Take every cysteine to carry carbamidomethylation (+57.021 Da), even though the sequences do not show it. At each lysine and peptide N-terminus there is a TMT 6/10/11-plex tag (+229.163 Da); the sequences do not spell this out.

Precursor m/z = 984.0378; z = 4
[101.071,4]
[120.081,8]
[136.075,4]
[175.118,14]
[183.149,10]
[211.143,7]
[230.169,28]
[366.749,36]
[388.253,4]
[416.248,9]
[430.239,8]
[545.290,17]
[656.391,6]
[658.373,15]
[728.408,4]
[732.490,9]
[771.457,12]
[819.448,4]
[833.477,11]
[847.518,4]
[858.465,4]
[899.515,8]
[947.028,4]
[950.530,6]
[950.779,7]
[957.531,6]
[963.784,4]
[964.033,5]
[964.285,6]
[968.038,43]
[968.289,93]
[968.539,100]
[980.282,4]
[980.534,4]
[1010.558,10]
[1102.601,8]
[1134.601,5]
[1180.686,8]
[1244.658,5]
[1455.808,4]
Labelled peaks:
- imm. Q, 101.071
- imm. F, 120.081
- imm. Y, 136.075
- y1, 175.118
- tag ion, 230.169
- y4 2+, 366.749
- a1, 388.253
- b1, 416.248
- b2, 545.290
- b3, 658.373
- y10 2+, 728.408
- y4, 732.490
- b4, 771.457
- y12 2+, 833.477
- y5, 847.518
- b5, 899.515
- precursor-CH4SO 4+, 968.038
- precursor-CH4SO 4+ iso1, 968.289
- precursor-CH4SO 4+ iso2, 968.539
- b17 2+, 1134.601
- y8, 1180.686
- y10, 1455.808
Proposed sequence: WELLQQM[Oxidation]NVGTRPINLEPIFQGYIDSLKR
Posterior probability: 90%
Other possibilities: n/a
Modified residues: oxidation on M7 | Precursor error: -4.2 ppm | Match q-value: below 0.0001 | Protein match: Keratin, type II cytoskeletal 2 epidermal (KRT2, P35908) | Observed mass: 3932.122 Da

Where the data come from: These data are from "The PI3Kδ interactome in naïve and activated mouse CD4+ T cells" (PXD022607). Biological source: Mus musculus. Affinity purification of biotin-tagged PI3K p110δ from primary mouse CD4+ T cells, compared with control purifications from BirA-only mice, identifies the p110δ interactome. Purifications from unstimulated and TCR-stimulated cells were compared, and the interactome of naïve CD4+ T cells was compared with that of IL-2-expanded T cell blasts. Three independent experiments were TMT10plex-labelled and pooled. The peptides come from proteins digested with trypsin. Instrument: Q Exactive Plus (fragmentation by HCD).